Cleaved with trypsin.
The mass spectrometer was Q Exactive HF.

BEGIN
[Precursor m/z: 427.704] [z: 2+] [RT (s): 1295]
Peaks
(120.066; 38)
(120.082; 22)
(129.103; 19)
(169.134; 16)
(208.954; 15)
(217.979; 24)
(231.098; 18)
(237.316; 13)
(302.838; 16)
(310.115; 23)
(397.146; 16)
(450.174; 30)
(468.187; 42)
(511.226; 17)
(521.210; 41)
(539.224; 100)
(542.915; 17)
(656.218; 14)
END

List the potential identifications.
1. DGHSAAPVT	high, 99%

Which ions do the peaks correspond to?
b6 539.224
b5 468.187
b6-H2O 521.210
y1 120.066
b5-H2O 450.174
b3 310.115
a6 511.226
b4 397.146

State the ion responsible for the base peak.
m/z 539.224 corresponds to b6, i.e. the first 6 residues (DGHSAA), charge 1+.